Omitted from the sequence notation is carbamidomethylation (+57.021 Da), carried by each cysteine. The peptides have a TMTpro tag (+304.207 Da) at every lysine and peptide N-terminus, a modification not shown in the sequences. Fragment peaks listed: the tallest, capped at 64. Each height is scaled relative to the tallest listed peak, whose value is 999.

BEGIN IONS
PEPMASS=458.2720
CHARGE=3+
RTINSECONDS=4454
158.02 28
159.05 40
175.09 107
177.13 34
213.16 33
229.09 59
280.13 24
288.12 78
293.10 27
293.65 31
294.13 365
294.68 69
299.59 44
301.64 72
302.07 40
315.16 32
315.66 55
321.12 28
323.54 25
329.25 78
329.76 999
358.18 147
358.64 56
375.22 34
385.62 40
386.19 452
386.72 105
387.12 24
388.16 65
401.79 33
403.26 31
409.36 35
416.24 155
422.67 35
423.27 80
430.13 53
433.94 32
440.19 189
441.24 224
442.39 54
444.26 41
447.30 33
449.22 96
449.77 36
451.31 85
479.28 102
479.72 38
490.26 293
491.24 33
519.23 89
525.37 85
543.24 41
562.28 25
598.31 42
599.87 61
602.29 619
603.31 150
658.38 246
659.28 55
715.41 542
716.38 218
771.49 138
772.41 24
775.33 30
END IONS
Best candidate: ANPALWQLR
Probability correct: 0.99
Other candidates: none found
PTMs: only the fixed ones; Theoretical neutral mass: 1371.7948 Da; Precursor error: -0.4 ppm; Intensity explained: 69%; Backbone bonds with an ion: 7 of 8; From protein: Alpha-1,4-glucan:maltose-1-phosphate maltosyltransferase (glgE, A0A291QGE6); Location: 559-567; Taxon: Streptomyces formicae; Measured neutral mass: 1371.794 Da
Fragment ions: 158.02: y1-NH3, 159.05: immonium W, 175.09: y1, 288.12: y2, 294.13: b3 2+, 301.64: y4 2+, 329.76: b4 2+, 358.18: y5 2+, 386.19: b5 2+, 416.24: y3, 479.28: b6 2+, 490.26: b2, 491.24: b2 13C, 543.24: b7 2+, 599.87: b8 2+, 602.29: y4, 603.31: y4 13C, 658.38: b4, 659.28: b4 13C, 715.41: y5, 716.38: y5 13C, 771.49: b5, 772.41: b5 13C

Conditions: The specimen is from Streptomyces formicae. Conditions of this sample: material: whole-cell biomass; medium: SFM agar; time: 5 days growth. Protease: trypsin. Tandem mass spectra were obtained on Orbitrap Eclipse by means of CID fragmentation. Fragment masses are of low resolution, good to about 0.5 m/z.